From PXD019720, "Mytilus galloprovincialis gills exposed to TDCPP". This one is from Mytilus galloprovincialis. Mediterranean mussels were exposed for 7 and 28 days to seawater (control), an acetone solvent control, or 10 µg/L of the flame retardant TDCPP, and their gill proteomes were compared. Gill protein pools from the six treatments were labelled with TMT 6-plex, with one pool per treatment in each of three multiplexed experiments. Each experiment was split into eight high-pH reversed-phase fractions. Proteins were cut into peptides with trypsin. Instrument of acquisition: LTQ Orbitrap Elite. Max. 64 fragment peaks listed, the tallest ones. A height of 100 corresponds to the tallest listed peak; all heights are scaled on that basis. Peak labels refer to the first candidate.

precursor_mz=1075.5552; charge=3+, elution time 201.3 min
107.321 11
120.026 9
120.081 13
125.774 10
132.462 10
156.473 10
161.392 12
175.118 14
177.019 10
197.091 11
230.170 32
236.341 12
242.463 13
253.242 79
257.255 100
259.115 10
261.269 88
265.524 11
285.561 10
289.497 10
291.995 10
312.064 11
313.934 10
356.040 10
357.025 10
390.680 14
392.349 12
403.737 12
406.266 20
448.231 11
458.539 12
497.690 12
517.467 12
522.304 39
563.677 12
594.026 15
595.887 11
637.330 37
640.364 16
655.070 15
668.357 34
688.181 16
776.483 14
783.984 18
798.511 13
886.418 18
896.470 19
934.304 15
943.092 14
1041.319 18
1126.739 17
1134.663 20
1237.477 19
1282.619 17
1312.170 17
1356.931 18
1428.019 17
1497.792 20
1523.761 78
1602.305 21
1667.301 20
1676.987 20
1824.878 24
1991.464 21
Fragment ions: y14 (1523.761), y4 (522.304), y5 (637.330), b4 (668.357), tag ion (230.170), a2 (406.266), b6 (896.470), a4 (640.364), y1 (175.118), F immonium (120.081)
Ranking: {"[TMT6plex]-GFAYVEFADK[TMT6plex]DSVTTAQALDDSLFR": "90%"}
Elemental formula: C140[13C]8H224N32[15N]2O46 | Calculated mass: 3223.6443 Da | Mass error: -0.2 ppm | Share of listed intensity explained: 23% | Bonds covered: 6 of 24 | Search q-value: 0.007 | Source protein: Polyadenylate-binding protein 2 (MGAL_10B084648, A0A8B6GYV3) | Location: 573-597 | Taxon: Mytilus galloprovincialis | Precursor neutral mass: 3223.644 Da | Order taken from the database: G1-Y4, V5-E6, F7-D11, S12-D20, S22-F24